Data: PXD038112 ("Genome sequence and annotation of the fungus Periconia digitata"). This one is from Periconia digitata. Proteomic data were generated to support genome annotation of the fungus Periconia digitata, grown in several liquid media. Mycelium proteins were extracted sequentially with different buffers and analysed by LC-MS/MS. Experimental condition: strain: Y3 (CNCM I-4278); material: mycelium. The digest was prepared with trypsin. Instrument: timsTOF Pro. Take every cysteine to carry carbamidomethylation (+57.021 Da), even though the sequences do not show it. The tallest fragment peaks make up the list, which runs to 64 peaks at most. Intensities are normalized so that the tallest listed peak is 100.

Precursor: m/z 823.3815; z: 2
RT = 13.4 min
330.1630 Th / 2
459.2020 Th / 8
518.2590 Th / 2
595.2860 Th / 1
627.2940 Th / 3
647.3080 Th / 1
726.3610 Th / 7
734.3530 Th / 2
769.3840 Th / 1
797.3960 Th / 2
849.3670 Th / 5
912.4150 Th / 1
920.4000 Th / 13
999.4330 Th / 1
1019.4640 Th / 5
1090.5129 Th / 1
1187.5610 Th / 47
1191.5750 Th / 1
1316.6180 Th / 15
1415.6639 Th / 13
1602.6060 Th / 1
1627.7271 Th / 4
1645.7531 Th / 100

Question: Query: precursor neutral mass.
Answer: The expression (m/z − 1.00728) × 2 evaluates to 1644.748 Da.

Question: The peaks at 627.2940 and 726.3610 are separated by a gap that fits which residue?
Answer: The separation is 99.0670, consistent with valine (V) at residue mass 99.0684.

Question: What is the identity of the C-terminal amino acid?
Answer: Arginine [R].

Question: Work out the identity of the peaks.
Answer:
b3: 330.1630
b4: 459.2020
y4: 518.2590
b6: 627.2940
y5: 647.3080
b7: 726.3610
y6: 734.3530
b8: 797.3960
y7: 849.3670
b9: 912.4150
y8: 920.4000
y9: 1019.4640
y10: 1090.5129
y11: 1187.5610
y12: 1316.6180
y13: 1415.6639
parent: 1645.7531

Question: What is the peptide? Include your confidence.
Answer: TEVEPAVADSESQQR
Assignment confidence: 99%
Not ruled out: none in contention

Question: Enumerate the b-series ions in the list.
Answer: b3, b4, b6, b7, b8 and b9.

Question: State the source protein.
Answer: DUF2433 domain-containing protein (PDIGIT_LOCUS5062, A0A9W4XHE6), residues 322 to 336.

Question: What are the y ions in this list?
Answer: y4, y5, y6, y7, y8, y9, y10, y11, y12 and y13.

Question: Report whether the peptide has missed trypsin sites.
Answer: None were missed.